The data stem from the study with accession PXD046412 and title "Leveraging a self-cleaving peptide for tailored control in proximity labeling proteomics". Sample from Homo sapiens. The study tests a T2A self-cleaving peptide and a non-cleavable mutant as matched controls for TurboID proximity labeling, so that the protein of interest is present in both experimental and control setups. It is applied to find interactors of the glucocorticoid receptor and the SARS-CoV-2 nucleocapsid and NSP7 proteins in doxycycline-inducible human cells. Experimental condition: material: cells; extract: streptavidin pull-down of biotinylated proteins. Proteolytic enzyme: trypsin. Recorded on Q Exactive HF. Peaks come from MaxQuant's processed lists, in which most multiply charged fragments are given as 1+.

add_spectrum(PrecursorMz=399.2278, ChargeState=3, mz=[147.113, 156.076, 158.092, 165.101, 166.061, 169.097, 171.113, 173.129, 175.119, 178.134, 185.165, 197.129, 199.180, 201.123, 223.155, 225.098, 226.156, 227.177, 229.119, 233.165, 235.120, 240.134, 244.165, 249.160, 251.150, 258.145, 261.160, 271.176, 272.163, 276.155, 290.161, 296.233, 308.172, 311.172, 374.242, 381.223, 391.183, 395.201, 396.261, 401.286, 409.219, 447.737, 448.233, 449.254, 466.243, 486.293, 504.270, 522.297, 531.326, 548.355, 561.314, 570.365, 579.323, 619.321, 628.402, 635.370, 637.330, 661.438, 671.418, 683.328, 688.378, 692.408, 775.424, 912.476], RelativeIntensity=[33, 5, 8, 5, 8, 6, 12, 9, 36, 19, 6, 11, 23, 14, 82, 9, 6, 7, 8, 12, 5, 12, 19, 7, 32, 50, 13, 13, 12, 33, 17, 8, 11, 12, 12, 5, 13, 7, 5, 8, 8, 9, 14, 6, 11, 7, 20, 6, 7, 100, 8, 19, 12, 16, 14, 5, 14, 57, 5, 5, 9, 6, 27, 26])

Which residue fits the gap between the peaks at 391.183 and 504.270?
Spacing 113.087 -> leucine or isoleucine (L/I), residue mass 113.084.

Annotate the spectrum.
y1 147.113, b2 171.113, y2-H2O 258.145, SAL internal 272.163, y2 276.155, b6^2 290.161, GIH internal 308.172, y3 391.183, GIHS internal 395.201, IHSA internal 409.219, y8-H2O^2 447.737, y8-NH3^2 448.233, y4 504.270, b6-H2O 561.314, b6 579.323, y6 688.378, b7 692.408, y7 775.424, y8 912.476

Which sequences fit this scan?
- LGIHSALLDEK, probability 99%